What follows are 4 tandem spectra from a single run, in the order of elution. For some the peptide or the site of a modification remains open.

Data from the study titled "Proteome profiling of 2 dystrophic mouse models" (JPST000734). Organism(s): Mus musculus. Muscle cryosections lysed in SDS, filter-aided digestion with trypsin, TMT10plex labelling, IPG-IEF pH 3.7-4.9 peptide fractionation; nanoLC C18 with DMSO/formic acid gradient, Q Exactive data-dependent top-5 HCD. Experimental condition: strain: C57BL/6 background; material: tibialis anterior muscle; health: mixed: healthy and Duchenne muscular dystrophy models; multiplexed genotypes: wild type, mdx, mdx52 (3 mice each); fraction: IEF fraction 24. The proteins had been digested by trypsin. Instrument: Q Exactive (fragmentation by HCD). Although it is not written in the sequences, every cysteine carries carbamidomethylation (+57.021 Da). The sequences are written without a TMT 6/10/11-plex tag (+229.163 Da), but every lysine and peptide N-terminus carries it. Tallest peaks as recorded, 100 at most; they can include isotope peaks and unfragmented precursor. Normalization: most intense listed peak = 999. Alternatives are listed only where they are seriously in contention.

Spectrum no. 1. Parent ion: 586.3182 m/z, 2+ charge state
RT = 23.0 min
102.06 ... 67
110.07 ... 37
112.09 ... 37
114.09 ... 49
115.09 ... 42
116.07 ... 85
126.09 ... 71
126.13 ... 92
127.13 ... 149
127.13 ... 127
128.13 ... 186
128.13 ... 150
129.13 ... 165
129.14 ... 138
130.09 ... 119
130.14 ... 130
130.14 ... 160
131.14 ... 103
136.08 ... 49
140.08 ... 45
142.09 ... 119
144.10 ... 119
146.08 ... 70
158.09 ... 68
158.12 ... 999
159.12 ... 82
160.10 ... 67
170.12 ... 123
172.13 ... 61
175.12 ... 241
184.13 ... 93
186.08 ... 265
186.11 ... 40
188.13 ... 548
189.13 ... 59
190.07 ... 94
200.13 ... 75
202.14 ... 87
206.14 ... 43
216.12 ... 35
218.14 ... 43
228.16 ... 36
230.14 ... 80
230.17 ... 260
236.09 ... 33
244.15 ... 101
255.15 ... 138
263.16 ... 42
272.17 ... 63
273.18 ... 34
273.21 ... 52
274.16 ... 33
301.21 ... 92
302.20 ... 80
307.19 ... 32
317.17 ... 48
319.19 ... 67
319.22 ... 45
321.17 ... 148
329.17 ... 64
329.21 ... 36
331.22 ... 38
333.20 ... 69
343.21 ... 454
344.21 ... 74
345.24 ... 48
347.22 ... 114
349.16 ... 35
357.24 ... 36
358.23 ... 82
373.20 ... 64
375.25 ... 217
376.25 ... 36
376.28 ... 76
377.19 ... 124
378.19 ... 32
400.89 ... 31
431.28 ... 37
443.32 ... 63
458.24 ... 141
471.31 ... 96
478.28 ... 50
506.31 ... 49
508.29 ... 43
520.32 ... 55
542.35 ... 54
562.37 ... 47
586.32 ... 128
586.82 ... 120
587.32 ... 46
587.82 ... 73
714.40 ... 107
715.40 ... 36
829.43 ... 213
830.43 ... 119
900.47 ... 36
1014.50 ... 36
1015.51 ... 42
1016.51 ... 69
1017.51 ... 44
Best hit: AGLAGDDAPR
Confidence in the match: 75%
Precursor neutral mass: 1170.622 Da
Matched peaks: 175.12 -> y1, 272.17 -> y2, 343.21 -> y3, 458.24 -> y4, 301.21 -> b1, 358.23 -> b2, 471.31 -> b3, 542.35 -> b4, 714.40 -> b6, 829.43 -> b7, 900.47 -> b8, 158.09 -> y1-NH3, 255.15 -> y2-NH3, 273.21 -> a1, 443.32 -> a3, 586.32 -> p²⁺, 112.09 -> imm R-NH3, 230.17 -> whole tag, 126.13 -> reporter ion, 127.13 -> reporter ion, 127.13 -> reporter ion, 128.13 -> reporter ion, 128.13 -> reporter ion, 129.13 -> reporter ion, 129.14 -> reporter ion, 130.14 -> reporter ion, 130.14 -> reporter ion, 131.14 -> reporter ion, 344.21 -> y3 M+1, 586.82 -> p²⁺ M+1, 587.32 -> p²⁺ M+2, 715.40 -> b6 M+1, 830.43 -> b7 M+1

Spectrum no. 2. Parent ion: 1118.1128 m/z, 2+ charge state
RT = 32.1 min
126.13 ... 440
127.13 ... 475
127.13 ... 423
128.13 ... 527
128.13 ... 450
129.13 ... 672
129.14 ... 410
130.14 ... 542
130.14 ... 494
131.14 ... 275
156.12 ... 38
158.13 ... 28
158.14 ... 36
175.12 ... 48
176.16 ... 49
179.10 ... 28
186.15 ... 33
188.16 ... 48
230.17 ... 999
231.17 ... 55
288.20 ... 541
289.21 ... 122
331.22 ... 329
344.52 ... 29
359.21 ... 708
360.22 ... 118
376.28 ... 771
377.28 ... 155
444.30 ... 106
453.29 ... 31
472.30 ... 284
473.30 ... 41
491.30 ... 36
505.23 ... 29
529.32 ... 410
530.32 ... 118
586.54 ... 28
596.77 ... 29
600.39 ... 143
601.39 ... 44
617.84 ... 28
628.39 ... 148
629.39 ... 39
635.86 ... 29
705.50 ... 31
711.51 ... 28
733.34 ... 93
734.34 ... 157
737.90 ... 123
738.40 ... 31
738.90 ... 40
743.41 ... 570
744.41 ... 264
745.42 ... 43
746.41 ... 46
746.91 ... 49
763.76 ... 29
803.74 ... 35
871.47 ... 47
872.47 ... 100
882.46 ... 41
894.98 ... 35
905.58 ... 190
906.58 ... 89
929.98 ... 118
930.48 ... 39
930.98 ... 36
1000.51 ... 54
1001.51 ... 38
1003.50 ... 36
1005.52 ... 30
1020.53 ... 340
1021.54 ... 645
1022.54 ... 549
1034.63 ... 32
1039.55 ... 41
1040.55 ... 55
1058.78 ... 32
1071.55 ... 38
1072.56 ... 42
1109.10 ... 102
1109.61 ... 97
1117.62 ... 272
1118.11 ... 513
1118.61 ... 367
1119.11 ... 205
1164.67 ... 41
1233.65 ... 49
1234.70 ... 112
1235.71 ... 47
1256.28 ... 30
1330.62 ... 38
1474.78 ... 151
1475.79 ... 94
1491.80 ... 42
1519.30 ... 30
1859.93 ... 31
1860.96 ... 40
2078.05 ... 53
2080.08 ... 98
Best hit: ELGVDQEAEEGKDK as its M+1 isotope
Confidence in the match: 99%
Formula: C87[13C]12H163N20[15N]3O34 | Bonds covered: 12 of 13 | Taxon: Mus musculus | Precursor neutral mass: 2234.211 Da (M+1 peak)
Matched peaks: 376.28 -> y1, 491.30 -> y2, 905.58 -> y4, 1034.63 -> y5, 1234.70 -> y7, 1491.80 -> y9, 746.41 -> y9²⁺, 359.21 -> b1, 472.30 -> b2, 529.32 -> b3, 628.39 -> b4, 743.41 -> b5, 871.47 -> b6, 1000.51 -> b7, 1071.55 -> b8, 872.47 -> b12²⁺, 929.98 -> b13²⁺, 1474.78 -> y9-NH3, 737.90 -> y9-NH3²⁺, 331.22 -> a1, 444.30 -> a2, 600.39 -> a4, 1109.10 -> p-NH3²⁺, 1117.62 -> p²⁺, 230.17 -> whole tag, 126.13 -> reporter ion, 127.13 -> reporter ion, 127.13 -> reporter ion, 128.13 -> reporter ion, 128.13 -> reporter ion, 129.13 -> reporter ion, 129.14 -> reporter ion, 130.14 -> reporter ion, 130.14 -> reporter ion, 131.14 -> reporter ion, 231.17 -> whole tag M+1, 360.22 -> b1 M+1, 377.28 -> y1 M+1, 473.30 -> b2 M+1, 530.32 -> b3 M+1, 601.39 -> a4 M+1, 629.39 -> b4 M+1, 738.40 -> y9-NH3²⁺ M+1, 738.90 -> y9-NH3²⁺ M+2, 744.41 -> b5 M+1, 745.42 -> b5 M+2, 746.91 -> y9²⁺ M+1, 906.58 -> y4 M+1, 930.48 -> b13²⁺ M+1, 930.98 -> b13²⁺ M+2, 1001.51 -> b7 M+1, 1072.56 -> b8 M+1, 1109.61 -> p-NH3²⁺ M+1, 1118.11 -> p²⁺ M+1, 1118.61 -> p²⁺ M+2, 1119.11 -> p²⁺ M+3, 1235.71 -> y7 M+1, 1475.79 -> y9-NH3 M+1

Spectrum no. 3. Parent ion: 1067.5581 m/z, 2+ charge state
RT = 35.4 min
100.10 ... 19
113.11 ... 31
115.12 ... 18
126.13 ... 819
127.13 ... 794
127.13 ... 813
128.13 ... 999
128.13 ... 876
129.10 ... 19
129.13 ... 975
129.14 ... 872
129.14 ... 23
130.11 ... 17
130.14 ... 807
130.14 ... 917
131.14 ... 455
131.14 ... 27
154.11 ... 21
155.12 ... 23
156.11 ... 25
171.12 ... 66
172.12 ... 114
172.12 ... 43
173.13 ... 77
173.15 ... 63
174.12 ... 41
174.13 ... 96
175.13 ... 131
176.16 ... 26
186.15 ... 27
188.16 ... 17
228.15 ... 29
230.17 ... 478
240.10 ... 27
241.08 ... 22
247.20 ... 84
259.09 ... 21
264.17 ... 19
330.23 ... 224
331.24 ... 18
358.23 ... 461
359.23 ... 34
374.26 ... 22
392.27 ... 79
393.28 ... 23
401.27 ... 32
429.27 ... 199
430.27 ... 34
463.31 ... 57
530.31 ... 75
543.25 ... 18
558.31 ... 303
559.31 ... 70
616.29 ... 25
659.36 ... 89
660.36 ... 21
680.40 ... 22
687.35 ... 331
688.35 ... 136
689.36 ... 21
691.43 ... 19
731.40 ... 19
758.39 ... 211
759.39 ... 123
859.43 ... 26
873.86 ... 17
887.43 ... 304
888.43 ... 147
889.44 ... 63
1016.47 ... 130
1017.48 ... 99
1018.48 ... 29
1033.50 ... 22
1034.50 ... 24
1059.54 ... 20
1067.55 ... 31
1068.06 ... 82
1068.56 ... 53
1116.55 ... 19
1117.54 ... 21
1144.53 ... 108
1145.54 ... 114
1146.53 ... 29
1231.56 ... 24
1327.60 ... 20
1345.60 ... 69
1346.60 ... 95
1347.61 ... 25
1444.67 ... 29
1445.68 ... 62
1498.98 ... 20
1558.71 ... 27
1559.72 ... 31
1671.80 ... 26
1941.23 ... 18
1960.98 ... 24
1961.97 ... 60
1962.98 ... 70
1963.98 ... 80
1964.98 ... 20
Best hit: unknown
Precursor neutral mass: 2133.102 Da

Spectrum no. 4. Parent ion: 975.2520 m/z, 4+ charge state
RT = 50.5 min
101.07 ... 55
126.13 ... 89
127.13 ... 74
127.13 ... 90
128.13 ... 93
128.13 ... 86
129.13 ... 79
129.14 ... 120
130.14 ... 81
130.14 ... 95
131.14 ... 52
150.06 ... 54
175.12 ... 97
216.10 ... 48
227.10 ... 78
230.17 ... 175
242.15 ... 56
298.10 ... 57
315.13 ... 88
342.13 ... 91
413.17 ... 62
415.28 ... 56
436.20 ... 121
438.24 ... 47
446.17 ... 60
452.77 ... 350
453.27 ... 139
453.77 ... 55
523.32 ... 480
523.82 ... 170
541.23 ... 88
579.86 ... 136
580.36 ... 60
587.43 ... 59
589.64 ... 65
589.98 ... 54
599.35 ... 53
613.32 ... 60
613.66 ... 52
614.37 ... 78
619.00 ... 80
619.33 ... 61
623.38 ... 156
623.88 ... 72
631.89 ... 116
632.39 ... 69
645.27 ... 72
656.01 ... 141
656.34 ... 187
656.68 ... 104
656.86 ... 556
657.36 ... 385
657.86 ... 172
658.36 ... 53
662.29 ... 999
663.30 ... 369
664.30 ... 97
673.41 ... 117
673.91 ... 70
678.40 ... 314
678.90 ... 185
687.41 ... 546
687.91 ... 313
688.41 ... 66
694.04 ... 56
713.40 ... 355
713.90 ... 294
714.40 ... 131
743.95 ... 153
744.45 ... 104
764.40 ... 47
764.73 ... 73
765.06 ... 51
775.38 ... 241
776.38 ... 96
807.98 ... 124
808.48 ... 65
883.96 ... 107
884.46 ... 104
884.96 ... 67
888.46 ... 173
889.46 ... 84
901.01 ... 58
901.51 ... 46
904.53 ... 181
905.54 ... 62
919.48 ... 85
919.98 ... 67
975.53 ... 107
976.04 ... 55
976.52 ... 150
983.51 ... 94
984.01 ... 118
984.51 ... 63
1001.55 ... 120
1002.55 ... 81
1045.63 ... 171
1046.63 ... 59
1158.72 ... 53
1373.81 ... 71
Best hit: AMKDGVHDIPEDAQLETAENSSVIIIPECTR as its M+1 isotope
Confidence in the match: 98%
Formula: C160[13C]8H276N42[15N]2O57S2 | Bonds covered: 13 of 30 | Taxon: Mus musculus | Precursor neutral mass: 3896.979 Da (M+1 peak)
Matched peaks: 175.12 -> y1, 436.20 -> y3, 662.29 -> y5, 775.38 -> y6, 888.46 -> y7, 1001.55 -> y8, 904.53 -> b4, 452.77 -> b4²⁺, 599.35 -> b7²⁺, 656.86 -> b8²⁺, 438.24 -> b8³⁺, 713.40 -> b9²⁺, 883.96 -> b12²⁺, 589.64 -> b12³⁺, 919.48 -> b13²⁺, 613.32 -> b13³⁺, 983.51 -> b14²⁺, 656.01 -> b14³⁺, 645.27 -> y5-NH3, 227.10 -> internal PE, 242.15 -> internal QL, 315.13 -> internal DAQ, 342.13 -> internal PED, 413.17 -> internal PEDA, 453.27 -> internal IIPE, 541.23 -> internal PEDAQ, 101.07 -> imm Q, 230.17 -> whole tag, 126.13 -> reporter ion, 127.13 -> reporter ion, 127.13 -> reporter ion, 128.13 -> reporter ion, 128.13 -> reporter ion, 129.13 -> reporter ion, 129.14 -> reporter ion, 130.14 -> reporter ion, 130.14 -> reporter ion, 131.14 -> reporter ion, 589.98 -> b12³⁺ M+1, 613.66 -> b13³⁺ M+1, 656.34 -> b14³⁺ M+1, 656.68 -> b14³⁺ M+2, 657.36 -> b8²⁺ M+1, 657.86 -> b8²⁺ M+2, 658.36 -> b8²⁺ M+3, 663.30 -> y5 M+1, 664.30 -> y5 M+2, 713.90 -> b9²⁺ M+1, 714.40 -> b9²⁺ M+2, 776.38 -> y6 M+1, 884.46 -> b12²⁺ M+1, 884.96 -> b12²⁺ M+2, 889.46 -> y7 M+1, 905.54 -> b4 M+1, 919.98 -> b13²⁺ M+1, 984.01 -> b14²⁺ M+1, 984.51 -> b14²⁺ M+2, 1002.55 -> y8 M+1